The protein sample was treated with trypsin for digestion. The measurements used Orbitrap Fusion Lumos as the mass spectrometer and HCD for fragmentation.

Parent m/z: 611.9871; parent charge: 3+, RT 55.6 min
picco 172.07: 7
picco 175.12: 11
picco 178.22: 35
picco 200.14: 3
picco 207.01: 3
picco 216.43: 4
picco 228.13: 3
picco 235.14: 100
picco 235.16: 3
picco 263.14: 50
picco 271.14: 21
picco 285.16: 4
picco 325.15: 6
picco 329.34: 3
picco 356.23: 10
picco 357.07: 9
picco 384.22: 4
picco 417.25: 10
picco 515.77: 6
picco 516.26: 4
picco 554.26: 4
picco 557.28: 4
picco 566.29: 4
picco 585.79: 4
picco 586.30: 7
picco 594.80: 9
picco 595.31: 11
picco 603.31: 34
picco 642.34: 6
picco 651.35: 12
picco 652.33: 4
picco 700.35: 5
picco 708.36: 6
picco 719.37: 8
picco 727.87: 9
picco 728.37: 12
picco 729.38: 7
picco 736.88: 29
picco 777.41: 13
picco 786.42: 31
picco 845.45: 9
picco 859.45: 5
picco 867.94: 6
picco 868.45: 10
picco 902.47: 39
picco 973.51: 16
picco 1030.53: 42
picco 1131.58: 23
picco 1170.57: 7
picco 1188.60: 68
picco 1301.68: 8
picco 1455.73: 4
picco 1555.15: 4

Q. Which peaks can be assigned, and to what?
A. 172.07 is internal-GN, 175.12 is y1, 200.14 is internal-NL-CO, 228.13 is internal-NL, 235.14 is a2, 263.14 is b2, 271.14 is internal-VGN, 285.16 is internal-GNL, 384.22 is internal-VGNL, 417.25 is y3, 515.77 is y9++, 557.28 is y10-H2O++, 566.29 is y10++, 585.79 is y11-H2O++, 594.80 is y11++, 603.31 is y5, 642.34 is y12-H2O++, 651.35 is y12++, 700.35 is b14-H2O++, 708.36 is y13++, 727.87 is y14-H2O++, 728.37 is y14-NH3++, 736.88 is y14++, 777.41 is y15-H2O++, 786.42 is y15++, 845.45 is y6, 867.94 is y16++, 868.45 is y16++ isotope, 902.47 is y7, 973.51 is y8, 1030.53 is y9, 1131.58 is y10, 1170.57 is y11-H2O, 1188.60 is y11, 1301.68 is y12, 1455.73 is y14-NH3

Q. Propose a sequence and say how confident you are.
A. {"VYVGNLGTGAGK(gg)GELER": "confident"}

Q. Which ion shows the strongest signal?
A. At m/z 235.14: a2, corresponding to the first 2 residues (VY), charge 1+, minus CO.